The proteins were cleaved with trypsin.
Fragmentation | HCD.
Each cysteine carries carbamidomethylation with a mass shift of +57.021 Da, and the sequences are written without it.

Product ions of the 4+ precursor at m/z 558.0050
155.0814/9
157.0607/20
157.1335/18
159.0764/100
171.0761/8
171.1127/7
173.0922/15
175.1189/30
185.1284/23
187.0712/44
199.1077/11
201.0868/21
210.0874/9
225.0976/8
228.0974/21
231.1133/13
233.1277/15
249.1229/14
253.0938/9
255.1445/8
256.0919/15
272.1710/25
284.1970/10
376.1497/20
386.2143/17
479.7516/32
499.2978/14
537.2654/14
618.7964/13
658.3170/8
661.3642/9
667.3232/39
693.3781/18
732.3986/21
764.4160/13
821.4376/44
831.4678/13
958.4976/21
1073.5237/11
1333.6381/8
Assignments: {"175.1189": "y1", "272.1710": "y2", "386.2143": "y3", "499.2978": "y4", "693.3781": "y6", "764.4160": "y7", "821.4376": "y8", "958.4976": "y9", "479.7516": "y9^2", "1073.5237": "y10", "537.2654": "y10^2", "618.7964": "y11^2", "1333.6381": "y12", "667.3232": "y12^2", "187.0712": "b2", "255.1445": "y2-NH3", "658.3170": "y12-H2O^2", "256.0919": "b3-H2O", "159.0764": "a2", "171.1127": "int. TP-CO", "173.0922": "int. AE-CO", "199.1077": "int. TP", "201.0868": "int. AE", "225.0976": "int. DH-CO", "253.0938": "int. DH", "376.1497": "int. PYD"}
First choice: DASSAEFSTPYDHGAGHINPR, confident, 99%
Modified residues: none; Calculated monoisotopic mass: 2227.9883 Da; Precursor mass error: +1.2 ppm; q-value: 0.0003; Observed mass: 2227.991 Da
Probable second peptide in the scan: AIVVAAQLSSR [z=2] - b2 185.1284, b3 284.1970, y6 661.3642, y7 732.3986, y8 831.4678